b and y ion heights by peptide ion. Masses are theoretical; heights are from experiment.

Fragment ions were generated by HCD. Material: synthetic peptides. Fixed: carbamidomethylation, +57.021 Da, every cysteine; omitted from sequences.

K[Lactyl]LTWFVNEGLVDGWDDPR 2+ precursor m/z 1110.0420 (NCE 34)
175.119 113 (y1)
272.172 999 (y2)
314.207 99 (b2)
387.199 17 (y3)
415.255 166 (b3)
502.226 7 (y4)
601.334 9 (b4)
745.326 94 (y6)
860.353 36 (y7)
959.422 22 (y8)
1072.506 9 (y9)
1129.527 39 (y10)
1372.613 29 (y12)
1471.681 17 (y13)
1618.750 12 (y14)

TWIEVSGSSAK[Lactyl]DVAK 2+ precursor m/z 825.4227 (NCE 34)
147.113 153 (y1)
218.150 120 (y2)
288.134 999 (b2)
317.218 75 (y3)
401.218 165 (b3)
432.245 126 (y4)
511.262 24 (y10++)
530.261 116 (b4)
632.361 94 (y5)
703.398 50 (y6)
790.430 83 (y7)
877.463 71 (y8)
934.484 173 (y9)
1021.516 476 (y10)
1120.584 273 (y11)
1249.627 210 (y12)
1362.711 169 (y13)

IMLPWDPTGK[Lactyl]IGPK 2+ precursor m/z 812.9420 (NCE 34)
147.113 19 (y1)
244.166 42 (y2)
245.132 421 (b2)
301.187 110 (y3)
358.216 26 (b3)
414.271 93 (y4)
435.258 57 (y8++)
492.772 7 (y9++)
585.811 10 (y10++)
614.387 28 (y5)
634.338 246 (y11++)
671.409 69 (y6)
690.880 45 (y12++)
772.456 48 (y7)
869.509 999 (y8)
984.536 495 (y9)
1170.615 216 (y10)
1267.668 418 (y11)
1380.752 33 (y12)
1511.793 4 (y13)

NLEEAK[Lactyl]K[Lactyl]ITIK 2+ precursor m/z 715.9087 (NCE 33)
147.113 724 (y1)
228.134 999 (b2)
260.197 221 (y2)
357.177 450 (b3)
361.245 602 (y3)
474.329 402 (y4)
486.219 80 (b4)
674.445 579 (y5)
874.561 425 (y6)
945.598 648 (y7)
957.489 66 (b7)
1074.641 608 (y8)
1171.620 235 (b9)
1203.683 898 (y9)

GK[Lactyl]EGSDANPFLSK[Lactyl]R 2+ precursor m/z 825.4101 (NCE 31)
175.119 618 (y1)
258.145 509 (b2)
387.187 287 (b3)
416.178 36 (b8++)
462.267 457 (y3)
467.261 28 (y7++)
531.241 53 (b5)
603.809 130 (y10++)
722.420 86 (y5)
738.354 385 (b13++)
819.472 999 (y6)
928.401 179 (b9)
933.515 265 (y7)
1004.552 167 (y8)
1119.579 41 (y9)
1206.611 17 (y10)
1263.633 263 (y11)
1392.675 350 (y12)
1475.701 50 (b13)

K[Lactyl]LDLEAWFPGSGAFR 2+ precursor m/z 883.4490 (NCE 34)
175.119 178 (y1)
314.207 210 (b2)
322.187 27 (y2)
429.234 649 (b3)
450.246 42 (y4)
537.278 15 (y5)
542.318 44 (b4)
594.299 65 (y6)
671.361 42 (b5)
691.352 999 (y7)
742.398 61 (b6)
838.421 574 (y8)
928.477 29 (b7)
1024.500 572 (y9)
1075.546 34 (b8)
1095.537 618 (y10)
1224.580 357 (y11)
1337.664 185 (y12)
1452.691 368 (y13)
1565.775 43 (y14)

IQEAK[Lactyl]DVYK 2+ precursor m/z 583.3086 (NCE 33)
147.113 136 (y1)
242.150 342 (b2)
310.176 241 (y2)
362.697 13 (y5++)
371.193 58 (b3)
398.216 56 (y6++)
409.245 145 (y3)
442.230 8 (b4)
510.256 9 (b8++)
524.271 234 (y4)
526.767 14 (y8++)
724.388 189 (y5)
757.373 11 (b6)
795.425 382 (y6)
856.441 6 (b7)
924.467 999 (y7)
1052.526 163 (y8)

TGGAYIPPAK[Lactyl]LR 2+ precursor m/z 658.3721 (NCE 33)
159.076 22 (b2)
175.119 62 (y1)
216.098 87 (b3)
287.135 106 (b4)
288.203 15 (y2)
377.235 64 (y6++)
450.198 109 (b5)
488.319 5 (y3)
559.356 12 (y4)
563.282 20 (b6)
656.409 62 (y5)
753.462 999 (y6)
866.546 119 (y7)
1029.609 87 (y8)
1157.668 8 (y10)

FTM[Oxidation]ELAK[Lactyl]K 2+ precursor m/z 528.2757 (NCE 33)
147.113 333 (y1)
249.123 348 (b2)
347.229 579 (y2)
396.159 68 (b3)
404.218 255 (y6++)
418.266 716 (y3)
454.742 392 (y7++)
525.201 101 (b4)
531.350 587 (y4)
638.285 34 (b5)
660.393 979 (y5)
709.323 29 (b6)
807.428 999 (y6)
908.476 422 (y7)

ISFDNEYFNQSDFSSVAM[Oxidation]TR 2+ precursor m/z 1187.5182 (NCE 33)
175.119 999 (y1)
201.123 328 (b2)
276.167 178 (y2)
423.202 184 (y3)
494.239 276 (y4)
914.440 257 (y8)
1116.499 239 (y10)
1358.600 210 (y12)
1505.669 216 (y13)

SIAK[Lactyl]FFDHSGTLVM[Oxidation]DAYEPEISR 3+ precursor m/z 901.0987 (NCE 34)
175.119 675 (y1)
201.123 693 (b2)
262.151 203 (y2)
272.160 179 (b3)
375.235 183 (y3)
472.277 132 (b4)
504.278 83 (y4)
581.780 70 (b10++)
601.330 999 (y5)
730.373 480 (y6)
893.436 835 (y7)
964.473 480 (y8)
1079.500 590 (y9)
1105.531 120 (b9)
1162.553 481 (b10)
1226.536 268 (y10)
1263.600 256 (b11)
1376.684 202 (b12)
1475.753 214 (b13)